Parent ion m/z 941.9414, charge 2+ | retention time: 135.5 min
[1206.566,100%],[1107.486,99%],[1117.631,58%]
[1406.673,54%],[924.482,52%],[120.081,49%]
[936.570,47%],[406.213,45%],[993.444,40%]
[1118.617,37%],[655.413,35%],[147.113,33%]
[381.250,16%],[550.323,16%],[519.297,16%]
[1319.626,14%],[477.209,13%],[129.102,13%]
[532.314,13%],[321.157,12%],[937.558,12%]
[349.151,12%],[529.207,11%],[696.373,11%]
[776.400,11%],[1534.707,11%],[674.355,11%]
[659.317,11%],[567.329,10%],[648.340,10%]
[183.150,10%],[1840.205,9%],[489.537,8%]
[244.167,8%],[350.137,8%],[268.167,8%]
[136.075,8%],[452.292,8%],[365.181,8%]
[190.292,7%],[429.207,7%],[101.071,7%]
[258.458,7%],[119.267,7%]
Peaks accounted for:
101.071  imm(Q)
120.081  imm(F)
129.102  y1-H2O
147.113  y1
321.157  a4
349.151  b4
406.213  y3
477.209  b5
519.297  y4
648.340  y5
659.317  b7-H2O
776.400  b8
993.444  y8
1107.486  b11
1206.566  y10
1319.626  y11
1406.673  y12
Plausible peptides:
#1 GSGFQSIVNGC(+57.02)QEIC(+57.02)VK: very strong
Molecular formula: C78H127N23O27S2 | Precursor mass error: -1.6 ppm | Matched intensity: 55% | Source protein: 3-ketoacyl-CoA thiolase, mitochondrial (ACAA2, P42765) | Position in protein: 93-109 | Order not shown by the fragments: G1-F4, G10-C11, C15-V16

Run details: The specimen is from Homo sapiens. Sample conditions: method: Q Exactive, LC-MS/MS. The technique used to fragment the peptides was HCD.